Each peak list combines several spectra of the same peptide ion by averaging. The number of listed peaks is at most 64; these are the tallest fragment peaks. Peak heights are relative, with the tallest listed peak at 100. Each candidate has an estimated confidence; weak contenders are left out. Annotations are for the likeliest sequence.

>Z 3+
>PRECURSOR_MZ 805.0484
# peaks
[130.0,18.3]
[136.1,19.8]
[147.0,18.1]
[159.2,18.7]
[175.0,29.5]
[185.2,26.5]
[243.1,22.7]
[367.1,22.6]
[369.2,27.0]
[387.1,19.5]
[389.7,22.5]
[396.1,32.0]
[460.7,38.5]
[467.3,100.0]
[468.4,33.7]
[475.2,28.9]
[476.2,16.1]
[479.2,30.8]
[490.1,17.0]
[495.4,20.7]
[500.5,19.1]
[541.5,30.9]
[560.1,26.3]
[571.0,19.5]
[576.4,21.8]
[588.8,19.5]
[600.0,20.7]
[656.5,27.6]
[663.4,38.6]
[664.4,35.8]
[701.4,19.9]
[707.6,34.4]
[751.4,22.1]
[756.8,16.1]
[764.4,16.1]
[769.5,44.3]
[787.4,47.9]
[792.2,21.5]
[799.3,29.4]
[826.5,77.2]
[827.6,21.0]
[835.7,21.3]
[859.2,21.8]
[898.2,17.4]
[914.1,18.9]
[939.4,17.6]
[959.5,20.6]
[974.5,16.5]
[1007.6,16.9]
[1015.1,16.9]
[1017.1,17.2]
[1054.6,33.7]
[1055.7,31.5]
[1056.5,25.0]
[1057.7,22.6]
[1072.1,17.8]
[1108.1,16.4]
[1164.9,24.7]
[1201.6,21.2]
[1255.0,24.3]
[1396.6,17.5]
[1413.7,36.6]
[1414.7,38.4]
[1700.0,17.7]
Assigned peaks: 175.0 = y1, 576.4 = y5, 663.4 = y6, 826.5 = y7, 939.4 = y8, 1054.6 = y9, 1201.6 = y10, 1413.7 = y12, 707.6 = y12^2, 764.4 = y13^2, 974.5 = y17^2, 396.1 = b4, 467.3 = b5, 701.4 = b7, 799.3 = precursor-H2O^3, 136.1 = immonium Y, 468.4 = b5 iso1, 827.6 = y7 iso1, 1414.7 = y12 iso1
Top hit: E[Glu->pyro-Glu]LGNAFSADIPDFDLYSSNTVR, 0.99
Modified residues: cyclisation to pyroglutamate on E1 | Formula: C107H157N27O37 | Matched intensity: 38% | Source protein: Lipopolysaccharide core heptose(II)-phosphate phosphatase (ais, P45565) | Location: 89-110 | Stretches of unproven order: E1-N4, F6-S7, A8-D9, P11-D12, S18-V21

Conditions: In terms of species, the sample is from Escherichia coli. Fragmented using HCD. The fragment scans are low resolution (about ±0.5 m/z).